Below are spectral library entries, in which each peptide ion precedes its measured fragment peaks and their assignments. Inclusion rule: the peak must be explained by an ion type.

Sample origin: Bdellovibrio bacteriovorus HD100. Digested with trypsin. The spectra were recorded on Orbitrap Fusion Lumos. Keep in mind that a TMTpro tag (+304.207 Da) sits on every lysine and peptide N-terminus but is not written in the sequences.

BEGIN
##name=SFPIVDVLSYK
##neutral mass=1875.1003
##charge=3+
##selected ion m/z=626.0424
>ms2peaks
  1062.609[55] b7
  963.546[486] b6
  848.523[70] b5
  749.445[616] b4
  701.415[445] y3
  614.381[230] y2
  539.310[587] b2
  451.319[999] y1
  305.213[215] tag ion
  120.081[330] imm. F
END
Estimated probability: 99%

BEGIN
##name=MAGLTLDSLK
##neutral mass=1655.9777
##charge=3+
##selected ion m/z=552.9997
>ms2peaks
  1093.590[26] b8
  1075.579[96] b8-H2O
  1006.556[34] b7
  891.528[36] b6
  879.548[26] y5
  873.516[18] b6-H2O
  778.443[443] b5
  766.461[262] y4
  760.433[340] b5-H2O
  750.449[32] a5
  748.451[68] y4-H2O
  677.397[608] b4
  651.435[247] y3
  649.400[161] a4
  564.401[242] y2
  564.313[636] b3
  507.291[164] b2
  451.319[999] y1
  436.254[177] b1
  408.260[36] a1
  330.166[87] internal TLD
  305.214[69] tag ion
  229.118[40] internal LD
  215.139[56] internal LT
  187.144[88] internal LT-CO
END
Estimated probability: 99%